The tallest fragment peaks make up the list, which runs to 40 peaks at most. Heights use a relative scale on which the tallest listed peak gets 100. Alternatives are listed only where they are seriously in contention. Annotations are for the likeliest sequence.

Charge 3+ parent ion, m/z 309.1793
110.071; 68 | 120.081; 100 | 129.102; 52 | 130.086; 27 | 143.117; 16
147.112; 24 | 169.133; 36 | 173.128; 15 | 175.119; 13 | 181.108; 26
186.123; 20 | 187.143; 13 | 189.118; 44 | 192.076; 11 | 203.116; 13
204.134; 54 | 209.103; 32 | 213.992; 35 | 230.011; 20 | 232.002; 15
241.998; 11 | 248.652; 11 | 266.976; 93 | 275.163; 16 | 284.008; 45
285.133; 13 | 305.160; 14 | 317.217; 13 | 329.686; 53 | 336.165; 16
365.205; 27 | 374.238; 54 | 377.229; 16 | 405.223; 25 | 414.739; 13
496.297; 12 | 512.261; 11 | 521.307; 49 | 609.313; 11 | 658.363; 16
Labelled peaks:
y1 +K	147.112
y2 +G	204.134
y3 +L	317.217
y4 +G	374.238
y5 +F	521.307
y6 +H	658.363
y6++	329.686
y7++ +A	365.205
y8++ +V	414.739
b4	405.223
b4++	203.116
b6 +FG	609.313
b6++	305.160
y1-H2O	129.102
y1-NH3	130.086
y2-H2O	186.123
a2	169.133
a4	377.229
AH-CO internal	181.108
AH internal	209.103
HF internal	285.133
imm H	110.071
imm F	120.081
Sequence: PVAHFGLGK [0.99]
Chemical formula: C44H68N12O10 | Mass error: -2.2 ppm | Matched intensity: 66% | Backbone bonds with an ion: 8 of 8 | Source protein: Cartilage acidic protein 1 (CRTAC1, Q9NQ79) | Position in protein: 489-497 | Taxon: Homo sapiens | Order taken from the database: none

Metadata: Sample species: Homo sapiens. Fragmentation | HCD.